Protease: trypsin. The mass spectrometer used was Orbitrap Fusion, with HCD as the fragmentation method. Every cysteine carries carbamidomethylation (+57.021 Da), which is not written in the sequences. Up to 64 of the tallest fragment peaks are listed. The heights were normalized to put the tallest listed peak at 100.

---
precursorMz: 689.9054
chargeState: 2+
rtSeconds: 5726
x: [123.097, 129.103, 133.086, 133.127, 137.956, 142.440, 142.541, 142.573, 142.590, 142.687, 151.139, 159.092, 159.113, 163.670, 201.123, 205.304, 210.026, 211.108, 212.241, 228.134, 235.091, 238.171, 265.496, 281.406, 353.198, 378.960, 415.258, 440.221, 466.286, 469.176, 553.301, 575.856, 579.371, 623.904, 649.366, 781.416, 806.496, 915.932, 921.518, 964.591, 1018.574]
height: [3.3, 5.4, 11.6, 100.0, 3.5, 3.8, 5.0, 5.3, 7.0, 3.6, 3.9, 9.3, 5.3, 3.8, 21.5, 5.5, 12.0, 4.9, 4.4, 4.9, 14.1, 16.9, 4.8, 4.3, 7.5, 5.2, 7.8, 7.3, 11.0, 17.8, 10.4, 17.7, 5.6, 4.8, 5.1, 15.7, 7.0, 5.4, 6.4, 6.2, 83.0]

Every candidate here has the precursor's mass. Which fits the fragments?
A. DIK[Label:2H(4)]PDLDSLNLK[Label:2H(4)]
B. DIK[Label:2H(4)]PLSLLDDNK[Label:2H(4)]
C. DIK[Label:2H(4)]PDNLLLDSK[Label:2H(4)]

Final answer: C, DIK[Label:2H(4)]PDNLLLDSK[Label:2H(4)]. Matches among the b and y ions: 5 for A, 4 for B and 9 for C.

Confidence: 0.99
Matched peaks: 133.127 is y_1-18, 151.139 is y_1, 201.123 is a_2, 211.108 is b_2-18, 238.171 is y_2, 353.198 is y_3, 466.286 is y_4, 553.301 is internal-PDNLL, 575.856 is y_10^2, 579.371 is y_5, 806.496 is y_7, 921.518 is y_8, 1018.574 is y_9